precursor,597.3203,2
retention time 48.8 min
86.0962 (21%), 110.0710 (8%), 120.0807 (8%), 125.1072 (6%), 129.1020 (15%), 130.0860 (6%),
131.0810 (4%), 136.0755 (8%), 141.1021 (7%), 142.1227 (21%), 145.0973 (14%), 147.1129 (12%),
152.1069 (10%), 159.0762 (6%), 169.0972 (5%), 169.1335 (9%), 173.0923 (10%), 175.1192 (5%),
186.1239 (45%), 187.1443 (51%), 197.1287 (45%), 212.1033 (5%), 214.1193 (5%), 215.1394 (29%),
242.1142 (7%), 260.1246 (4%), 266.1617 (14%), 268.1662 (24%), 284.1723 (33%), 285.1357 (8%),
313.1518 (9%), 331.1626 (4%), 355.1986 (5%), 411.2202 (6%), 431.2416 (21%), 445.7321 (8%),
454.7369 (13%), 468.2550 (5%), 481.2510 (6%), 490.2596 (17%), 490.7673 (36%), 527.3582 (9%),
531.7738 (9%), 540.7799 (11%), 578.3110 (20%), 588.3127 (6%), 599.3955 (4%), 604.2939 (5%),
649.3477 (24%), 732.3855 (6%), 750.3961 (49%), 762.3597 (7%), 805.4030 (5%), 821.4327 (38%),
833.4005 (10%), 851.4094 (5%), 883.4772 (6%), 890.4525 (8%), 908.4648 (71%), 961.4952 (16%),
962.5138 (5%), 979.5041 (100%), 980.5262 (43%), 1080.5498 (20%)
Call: LTASATAFFHK, secure
Elemental formula: C56H84N14O15
Monoisotopic mass: 1192.6241 Da
Mass error: +1.7 ppm
Explained intensity: 74%
Backbone bonds with an ion: 10 of 10
Neutral mass: 1192.626 Da
Residues whose order the peaks leave open: none
Peaks accounted for: {"147.1129": "y1", "284.1723": "y2", "431.2416": "y3", "578.3110": "y4", "649.3477": "y5", "750.3961": "y6", "821.4327": "y7", "411.2202": "y7++", "908.4648": "y8", "454.7369": "y8++", "979.5041": "y9", "490.2596": "y9++", "1080.5498": "y10", "540.7799": "y10++", "215.1394": "b2", "129.1020": "y1-H2O", "130.0860": "y1-NH3", "266.1617": "y2-H2O", "732.3855": "y6-H2O", "890.4525": "y8-H2O", "445.7321": "y8-H2O++", "961.4952": "y9-H2O", "481.2510": "y9-H2O++", "531.7738": "y10-H2O++", "197.1287": "b2-H2O", "268.1662": "b3-H2O", "355.1986": "b4-H2O", "187.1443": "a2", "588.3127": "prec-H2O++", "131.0810": "internal-AS-CO", "145.0973": "internal-TA-CO", "159.0762": "internal-AS", "173.0923": "internal-TA", "242.1142": "internal-TAS-H2O", "260.1246": "internal-TAS", "285.1357": "internal-FH", "331.1626": "internal-TASA", "86.0962": "Imm-L/I", "110.0710": "Imm-H", "120.0807": "Imm-F"}

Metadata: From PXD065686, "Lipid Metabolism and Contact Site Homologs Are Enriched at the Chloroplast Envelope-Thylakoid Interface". The sample comes from Lathyrus oleraceus. Digestion enzyme: trypsin. The experiment used Orbitrap Eclipse as its mass spectrometer.